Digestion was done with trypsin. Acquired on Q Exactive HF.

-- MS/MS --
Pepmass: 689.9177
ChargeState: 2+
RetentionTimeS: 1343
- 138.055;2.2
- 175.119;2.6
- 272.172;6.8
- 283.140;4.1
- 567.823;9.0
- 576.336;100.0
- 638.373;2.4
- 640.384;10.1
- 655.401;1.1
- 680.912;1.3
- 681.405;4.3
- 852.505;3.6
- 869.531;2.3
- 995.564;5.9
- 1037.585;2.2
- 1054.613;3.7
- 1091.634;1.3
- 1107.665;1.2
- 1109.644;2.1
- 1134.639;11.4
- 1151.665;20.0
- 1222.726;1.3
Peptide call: VKPGQTIQVRPR
P(correct): 0.99
Close rivals: none
Chemical formula: C60H107N21O16
Precursor mass error: +0.3 ppm
Share of listed intensity explained: 92%
Backbone bonds with an ion: 7 of 11
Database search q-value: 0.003
Measured neutral mass: 1377.821 Da
Assigned peaks: {"y1+": 175.119, "y2+": 272.172, "int PGQ": 283.140, "y10-NH3++": 567.823, "y10++": 576.336, "y5-NH3+": 638.373, "y11++": 640.384, "y5+": 655.401, "parent-H2O++": 680.912, "parent-NH3++": 681.405, "y7+": 869.531, "y9-NH3+": 1037.585, "y9+": 1054.613, "b10+": 1107.665, "y10-NH3+": 1134.639, "y10+": 1151.665}